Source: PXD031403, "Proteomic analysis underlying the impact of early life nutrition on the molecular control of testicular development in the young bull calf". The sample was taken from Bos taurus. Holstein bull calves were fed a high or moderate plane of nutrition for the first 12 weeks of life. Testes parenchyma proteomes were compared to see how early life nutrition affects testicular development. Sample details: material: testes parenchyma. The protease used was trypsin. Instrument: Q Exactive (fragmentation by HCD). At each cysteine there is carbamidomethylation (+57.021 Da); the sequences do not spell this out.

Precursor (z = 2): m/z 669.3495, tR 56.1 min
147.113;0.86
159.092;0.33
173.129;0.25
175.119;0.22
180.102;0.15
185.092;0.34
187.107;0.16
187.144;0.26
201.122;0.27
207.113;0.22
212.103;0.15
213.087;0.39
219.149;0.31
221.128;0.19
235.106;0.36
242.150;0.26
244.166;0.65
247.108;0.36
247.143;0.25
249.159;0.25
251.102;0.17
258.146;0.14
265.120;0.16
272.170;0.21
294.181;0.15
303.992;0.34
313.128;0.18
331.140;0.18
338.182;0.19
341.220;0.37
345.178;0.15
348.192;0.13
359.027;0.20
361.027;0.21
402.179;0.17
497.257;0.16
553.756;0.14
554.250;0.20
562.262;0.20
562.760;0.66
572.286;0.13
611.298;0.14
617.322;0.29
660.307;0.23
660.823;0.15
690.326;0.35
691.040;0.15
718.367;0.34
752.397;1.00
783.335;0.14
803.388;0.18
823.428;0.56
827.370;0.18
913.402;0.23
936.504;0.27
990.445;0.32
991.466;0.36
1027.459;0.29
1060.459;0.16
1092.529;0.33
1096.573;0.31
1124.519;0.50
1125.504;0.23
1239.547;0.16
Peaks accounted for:
147.11,y1
244.17,y2
341.22,y3
752.40,y7
823.43,y8
936.50,y9
331.14,b3
402.18,b4
313.13,b3-18
497.26,b5-18
660.82,p-17^2
159.09,imm. W
Top candidate: GSWALAPAENPPK (0.99)
Modified residues: none
Formula: C61H92N16O18
Monoisotopic mass: 1336.6776 Da
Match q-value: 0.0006
Protein match: Docking protein 1 (DOK1, Q5EA84)
Stretches of unproven order: G1-W3, P7-N10